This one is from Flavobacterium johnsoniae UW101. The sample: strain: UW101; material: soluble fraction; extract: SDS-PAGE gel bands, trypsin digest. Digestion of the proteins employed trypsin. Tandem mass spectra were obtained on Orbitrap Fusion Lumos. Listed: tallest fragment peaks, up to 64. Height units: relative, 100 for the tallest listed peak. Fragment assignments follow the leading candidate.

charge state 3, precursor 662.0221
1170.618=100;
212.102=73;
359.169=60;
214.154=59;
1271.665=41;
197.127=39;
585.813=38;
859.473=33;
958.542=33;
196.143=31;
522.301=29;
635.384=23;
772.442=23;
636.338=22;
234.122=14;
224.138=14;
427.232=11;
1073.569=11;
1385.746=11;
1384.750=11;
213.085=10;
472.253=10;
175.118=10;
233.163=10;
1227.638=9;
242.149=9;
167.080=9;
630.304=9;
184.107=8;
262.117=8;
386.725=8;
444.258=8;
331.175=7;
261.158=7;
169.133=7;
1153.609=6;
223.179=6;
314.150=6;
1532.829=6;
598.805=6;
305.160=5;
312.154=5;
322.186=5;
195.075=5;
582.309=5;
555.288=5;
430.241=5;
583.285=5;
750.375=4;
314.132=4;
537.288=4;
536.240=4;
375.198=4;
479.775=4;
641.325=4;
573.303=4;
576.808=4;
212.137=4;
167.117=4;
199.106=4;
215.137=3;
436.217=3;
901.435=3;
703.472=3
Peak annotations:
y1+ 175.118
y2+ 322.186
y4+ 522.301
y5+ 635.384
y6+ 772.442
y6++ 386.725
y7+ 859.473
y7++ 430.241
y8+ 958.542
y8++ 479.775
y9+ 1073.569
y9++ 537.288
y10+ 1170.618
y10++ 585.813
y11+ 1271.665
y11++ 636.338
y12+ 1384.750
b2+ 242.149
y2-NH3+ 305.160
y10-H2O++ 576.808
b2-H2O+ 224.138
b4-NH3+ 436.217
b5-NH3+ 583.285
a2+ 214.154
int PN-CO 184.107
int IT-H2O 197.127
int TP 199.106
int PN 212.102
int PD 213.085
int IT 215.137
int FI-CO 233.163
int NF-CO 234.122
int FI 261.158
int NF 262.117
int PDV 312.154
int TPD 314.132
int PNF 359.169
int NFI 375.198
int LPNF 472.253
int PDVSH 536.240
int PNFIT 573.303
y12+ isotope 1385.746
Leading candidate: QLPNFITPDVSHLTVFR (prob. 99%)
Mods: none | Elemental formula: C92H142N24O25 | Precursor error: -6.7 ppm | Bond coverage: 12 of 16 | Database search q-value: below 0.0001 | Source protein: Uncharacterized protein (Fjoh_0918, A5FLF9) | Residues: 86-102 | Taxon: Flavobacterium johnsoniae | Precursor neutral mass: 1983.044 Da | Residues the ladder does not order: Q1-L2, P3-F5, T14-V15